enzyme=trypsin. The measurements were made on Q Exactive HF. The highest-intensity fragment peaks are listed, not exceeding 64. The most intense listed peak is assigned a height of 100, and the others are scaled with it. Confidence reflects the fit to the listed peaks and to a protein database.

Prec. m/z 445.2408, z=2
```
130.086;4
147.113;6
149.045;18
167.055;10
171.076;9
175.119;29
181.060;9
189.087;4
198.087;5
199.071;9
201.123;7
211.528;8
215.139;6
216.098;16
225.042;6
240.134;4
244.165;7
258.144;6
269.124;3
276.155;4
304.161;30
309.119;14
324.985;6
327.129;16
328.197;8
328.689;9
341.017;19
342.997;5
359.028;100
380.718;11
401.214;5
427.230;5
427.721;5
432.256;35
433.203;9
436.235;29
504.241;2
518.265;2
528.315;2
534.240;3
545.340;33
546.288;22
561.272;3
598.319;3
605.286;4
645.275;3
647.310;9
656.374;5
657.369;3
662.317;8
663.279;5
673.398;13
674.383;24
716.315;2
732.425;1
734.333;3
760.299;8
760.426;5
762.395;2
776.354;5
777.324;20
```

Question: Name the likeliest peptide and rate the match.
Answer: ESQLKER
Confidence: 90%
Other contenders: SQKLEER (confidence 5%)
Different peptides fit this precursor.

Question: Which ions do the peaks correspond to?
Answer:
175.119  y(1)
189.087  a(2)
199.071  b(2)-H2O
304.161  y(2)
327.129  b(3)-H2O
328.197  y(5)-H2O 2+
328.689  y(5)-NH3 2+
380.718  y(6) 2+
432.256  y(3)
436.235  parent-H2O 2+
528.315  y(4)-NH3
545.340  y(4)
656.374  y(5)-NH3
673.398  y(5)
760.426  y(6)